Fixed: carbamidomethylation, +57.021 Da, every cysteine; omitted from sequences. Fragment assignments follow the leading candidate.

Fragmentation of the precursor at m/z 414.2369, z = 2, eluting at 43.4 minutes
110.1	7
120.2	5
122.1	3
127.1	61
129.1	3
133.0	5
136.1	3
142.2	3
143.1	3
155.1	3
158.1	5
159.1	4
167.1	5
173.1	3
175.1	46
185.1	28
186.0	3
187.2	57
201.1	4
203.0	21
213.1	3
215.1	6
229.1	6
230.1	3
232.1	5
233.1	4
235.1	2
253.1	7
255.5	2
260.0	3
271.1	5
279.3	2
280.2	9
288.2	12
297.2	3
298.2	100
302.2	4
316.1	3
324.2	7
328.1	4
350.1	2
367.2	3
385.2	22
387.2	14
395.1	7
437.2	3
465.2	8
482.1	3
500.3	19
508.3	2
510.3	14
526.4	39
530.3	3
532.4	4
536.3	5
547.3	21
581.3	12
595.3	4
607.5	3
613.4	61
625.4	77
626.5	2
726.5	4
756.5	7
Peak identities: y1 (185.1) | y2 (298.2) | y4 (526.4) | y5 (625.4) | y6 (756.5) | b2 (203.0) | b3 (302.2) | b5 (530.3) | y1-H2O (167.1) | y2-H2O (280.2) | y4-H2O (508.3) | y5-H2O (607.5) | a2 (175.1) | a4 (387.2) | y5 13C (626.5)
Ranking: {"AMVLDLR[+10.0083]": "99%"}
PTMs: a heavy SILAC label on R7 | Chemical formula: C29[13C]6H64N6[15N]4O10S | Theoretical neutral mass: 826.4610 Da | Matched intensity: 45% | Bonds covered: 5 of 6 | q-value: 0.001 | Organism: Homo sapiens | Residues the ladder does not order: L4-D5

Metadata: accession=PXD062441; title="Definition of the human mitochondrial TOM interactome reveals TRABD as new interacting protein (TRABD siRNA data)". Species: Homo sapiens. Sample details: strain: HEK293 Flp-In T-REx; material: whole cell lysate; medium: SILAC DMEM high glucose with 10% dialyzed FBS; time: 72 h after siRNA transfection; silac mix: TRABD siRNA versus non-targeting siRNA. Proteolysis was carried out with trypsin. Note that the data were acquired on Orbitrap Ascend with HCD fragmentation. Fragments were measured at unit resolution, so match them within 0.5 m/z.